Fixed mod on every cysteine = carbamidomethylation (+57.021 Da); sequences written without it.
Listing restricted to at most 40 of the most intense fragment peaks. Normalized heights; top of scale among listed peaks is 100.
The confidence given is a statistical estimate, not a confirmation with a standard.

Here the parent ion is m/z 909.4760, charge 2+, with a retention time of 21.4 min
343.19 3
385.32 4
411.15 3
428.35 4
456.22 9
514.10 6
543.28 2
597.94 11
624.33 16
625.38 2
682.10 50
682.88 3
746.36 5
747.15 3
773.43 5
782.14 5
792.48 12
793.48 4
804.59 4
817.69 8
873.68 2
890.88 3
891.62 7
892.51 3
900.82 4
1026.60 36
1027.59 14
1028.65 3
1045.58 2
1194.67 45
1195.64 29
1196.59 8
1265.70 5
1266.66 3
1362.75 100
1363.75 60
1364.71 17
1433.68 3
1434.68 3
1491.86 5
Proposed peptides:
#1 IAAAEPAPAPGVDDASPLR (0.99)
Elemental formula: C79H128N22O27
Intensity explained: 84%
Fragment annotation:
  385.32 y3
  543.28 y5
  773.43 y7
  1026.60 y10
  1194.67 y12
  597.94 y12^2+
  1265.70 y13
  1362.75 y14
  682.10 y14^2+
  1491.86 y15
  746.36 y15^2+
  782.14 y16^2+
  817.69 y17^2+
  456.22 b5
  624.33 b7
  792.48 b9
  1045.58 b12
  1433.68 b16
  428.35 a5
  625.38 b7 isotope
  793.48 b9 isotope
  1195.64 y12 isotope
  1266.66 y13 isotope
  1363.75 y14 isotope
  1434.68 b16 isotope

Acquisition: Species: Leishmania infantum. Promastigote NP-40 lysates (20 mg protein) immunoprecipitated with anti-myc beads, on-bead trypsin digestion, C18 StageTip desalting; EASY-nLC PicoFrit C18 65 min gradient, Orbitrap Velos DDA top20 CID; Proteome Discoverer/Sequest. Recorded for this sample: material: promastigote cells; genotype: 3xmyc-mCherry::SKP1 tagged; treatment: anti-myc pull-down, bait SKP1; extract: anti-myc immunoprecipitate, on-bead tryptic digest. The protease used was trypsin. The fragmentation method was CID, and the measurements were made on LTQ Orbitrap Velos. Fragment masses are of low resolution, good to about 0.5 m/z.